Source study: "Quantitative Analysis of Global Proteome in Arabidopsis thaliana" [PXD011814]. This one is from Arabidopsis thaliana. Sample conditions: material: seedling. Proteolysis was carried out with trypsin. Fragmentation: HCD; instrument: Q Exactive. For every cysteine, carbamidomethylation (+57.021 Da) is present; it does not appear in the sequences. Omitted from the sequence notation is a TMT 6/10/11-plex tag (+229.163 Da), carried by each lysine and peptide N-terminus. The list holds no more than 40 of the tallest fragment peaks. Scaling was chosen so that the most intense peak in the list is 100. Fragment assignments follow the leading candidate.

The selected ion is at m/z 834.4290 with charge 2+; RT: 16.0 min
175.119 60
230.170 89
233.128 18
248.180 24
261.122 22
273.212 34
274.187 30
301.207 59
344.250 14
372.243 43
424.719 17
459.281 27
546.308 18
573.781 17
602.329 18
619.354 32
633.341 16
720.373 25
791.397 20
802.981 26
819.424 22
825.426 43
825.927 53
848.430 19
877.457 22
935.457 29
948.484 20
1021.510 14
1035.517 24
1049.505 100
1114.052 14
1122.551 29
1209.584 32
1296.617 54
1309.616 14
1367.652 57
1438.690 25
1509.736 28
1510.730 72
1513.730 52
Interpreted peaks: 175.119 -> y1 +R, 619.354 -> y5, 877.457 -> y8 +GSN, 948.484 -> y9 +A, 1035.517 -> y10 +S, 1122.551 -> y11 +S, 1209.584 -> y12 +S, 1296.617 -> y13 +S, 1367.652 -> y14 +A, 301.207 -> b1 +A, 372.243 -> b2 +A, 459.281 -> b3 +S, 546.308 -> b4 +S, 633.341 -> b5 +S, 720.373 -> b6 +S, 848.430 -> b8 +AG, 935.457 -> b9 +S, 1049.505 -> b10 +N, 1309.616 -> b12 +PY, 602.329 -> y5-NH3, 273.212 -> a1, 344.250 -> a2, 1021.510 -> a10, 825.426 -> p-H2O++, 233.128 -> int. PY-CO, 261.122 -> int. PY, 230.170 -> cleaved tag, 825.927 -> p-H2O++ 13C
Leading candidate: AASSSSAGSNPYIAR (near certain)
Modifications: only the fixed ones; Elemental formula: C67[13C]4H115N20[15N]O25; Precursor mass error: -2.6 ppm; Precursor neutral mass: 1666.843 Da